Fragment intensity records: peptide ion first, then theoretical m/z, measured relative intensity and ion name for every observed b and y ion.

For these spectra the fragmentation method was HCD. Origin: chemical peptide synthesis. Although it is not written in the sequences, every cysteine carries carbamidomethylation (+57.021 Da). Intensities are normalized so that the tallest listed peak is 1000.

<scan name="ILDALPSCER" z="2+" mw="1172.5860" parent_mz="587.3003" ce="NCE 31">
<peaks>
  <p moz="175.119" intensity="40" annotation="y1+"/>
  <p moz="227.175" intensity="120" annotation="b2+"/>
  <p moz="324.642" intensity="20" annotation="y5++"/>
  <p moz="342.202" intensity="180" annotation="b3+"/>
  <p moz="413.239" intensity="200" annotation="b4+"/>
  <p moz="526.324" intensity="20" annotation="b5+"/>
  <p moz="551.224" intensity="20" annotation="y4+"/>
  <p moz="648.277" intensity="1000" annotation="y5+"/>
  <p moz="761.361" intensity="150" annotation="y6+"/>
  <p moz="832.398" intensity="180" annotation="y7+"/>
  <p moz="947.425" intensity="530" annotation="y8+"/>
  <p moz="1060.509" intensity="70" annotation="y9+"/>
</peaks>
</scan>

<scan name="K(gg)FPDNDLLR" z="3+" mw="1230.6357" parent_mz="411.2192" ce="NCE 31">
<peaks>
  <p moz="175.119" intensity="530" annotation="y1+"/>
  <p moz="288.203" intensity="1000" annotation="y2+"/>
  <p moz="373.196" intensity="50" annotation="y6++"/>
  <p moz="390.214" intensity="440" annotation="b2+"/>
  <p moz="401.287" intensity="910" annotation="y3+"/>
  <p moz="421.722" intensity="280" annotation="y7++"/>
  <p moz="516.314" intensity="450" annotation="y4+"/>
  <p moz="602.293" intensity="100" annotation="b4+"/>
  <p moz="630.357" intensity="470" annotation="y5+"/>
  <p moz="716.336" intensity="30" annotation="b5+"/>
  <p moz="745.384" intensity="500" annotation="y6+"/>
  <p moz="831.363" intensity="50" annotation="b6+"/>
  <p moz="842.437" intensity="200" annotation="y7+"/>
</peaks>
</scan>

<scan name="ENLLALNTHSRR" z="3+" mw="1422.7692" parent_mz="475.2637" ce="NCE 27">
<peaks>
  <p moz="175.119" intensity="30" annotation="y1+"/>
  <p moz="244.093" intensity="80" annotation="b2+"/>
  <p moz="328.683" intensity="10" annotation="y5++"/>
  <p moz="357.177" intensity="30" annotation="b3+"/>
  <p moz="385.704" intensity="60" annotation="y6++"/>
  <p moz="442.246" intensity="260" annotation="y7++"/>
  <p moz="477.765" intensity="1000" annotation="y8++"/>
  <p moz="534.307" intensity="620" annotation="y9++"/>
  <p moz="590.849" intensity="310" annotation="y10++"/>
  <p moz="647.871" intensity="60" annotation="y11++"/>
</peaks>
</scan>

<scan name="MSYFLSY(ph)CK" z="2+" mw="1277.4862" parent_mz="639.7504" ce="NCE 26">
<peaks>
  <p moz="147.113" intensity="30" annotation="y1+"/>
  <p moz="219.080" intensity="260" annotation="b2+"/>
  <p moz="307.143" intensity="90" annotation="y2+"/>
  <p moz="382.143" intensity="260" annotation="b3+"/>
  <p moz="449.182" intensity="40" annotation="y6++"/>
  <p moz="529.212" intensity="110" annotation="b4+"/>
  <p moz="530.714" intensity="180" annotation="y7++"/>
  <p moz="550.173" intensity="180" annotation="y3+"/>
  <p moz="574.230" intensity="20" annotation="y8++"/>
  <p moz="637.205" intensity="920" annotation="y4+"/>
  <p moz="642.296" intensity="30" annotation="b5+"/>
  <p moz="750.289" intensity="1000" annotation="y5+"/>
  <p moz="897.358" intensity="830" annotation="y6+"/>
  <p moz="1060.421" intensity="410" annotation="y7+"/>
  <p moz="1147.453" intensity="350" annotation="y8+"/>
</peaks>
</scan>

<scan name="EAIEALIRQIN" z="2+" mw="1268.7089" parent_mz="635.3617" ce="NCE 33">
<peaks>
  <p moz="133.061" intensity="120" annotation="y1+"/>
  <p moz="201.087" intensity="1000" annotation="b2+"/>
  <p moz="246.145" intensity="40" annotation="y2+"/>
  <p moz="314.171" intensity="530" annotation="b3+"/>
  <p moz="374.203" intensity="20" annotation="y3+"/>
  <p moz="443.214" intensity="120" annotation="b4+"/>
  <p moz="448.764" intensity="60" annotation="b8++"/>
  <p moz="512.793" intensity="30" annotation="b9++"/>
  <p moz="514.251" intensity="190" annotation="b5+"/>
  <p moz="530.305" intensity="500" annotation="y4+"/>
  <p moz="627.335" intensity="110" annotation="b6+"/>
  <p moz="643.389" intensity="580" annotation="y5+"/>
  <p moz="756.473" intensity="520" annotation="y6+"/>
  <p moz="827.510" intensity="790" annotation="y7+"/>
  <p moz="896.520" intensity="140" annotation="b8+"/>
  <p moz="956.552" intensity="810" annotation="y8+"/>
  <p moz="1024.579" intensity="210" annotation="b9+"/>
  <p moz="1069.636" intensity="150" annotation="y9+"/>
  <p moz="1137.663" intensity="20" annotation="b10+"/>
  <p moz="1140.674" intensity="10" annotation="y10+"/>
</peaks>
</scan>

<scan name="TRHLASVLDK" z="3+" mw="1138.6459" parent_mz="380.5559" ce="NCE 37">
<peaks>
  <p moz="147.113" intensity="360" annotation="y1+"/>
  <p moz="198.111" intensity="90" annotation="b3++"/>
  <p moz="254.653" intensity="130" annotation="b4++"/>
  <p moz="258.156" intensity="530" annotation="b2+"/>
  <p moz="262.140" intensity="500" annotation="y2+"/>
  <p moz="290.172" intensity="130" annotation="b5++"/>
  <p moz="333.688" intensity="80" annotation="b6++"/>
  <p moz="375.224" intensity="240" annotation="y3+"/>
  <p moz="383.222" intensity="10" annotation="b7++"/>
  <p moz="395.215" intensity="1000" annotation="b3+"/>
  <p moz="474.292" intensity="40" annotation="y4+"/>
  <p moz="508.299" intensity="130" annotation="b4+"/>
  <p moz="561.324" intensity="80" annotation="y5+"/>
  <p moz="579.336" intensity="70" annotation="b5+"/>
  <p moz="632.361" intensity="40" annotation="y6+"/>
  <p moz="666.368" intensity="130" annotation="b6+"/>
  <p moz="765.437" intensity="40" annotation="b7+"/>
</peaks>
</scan>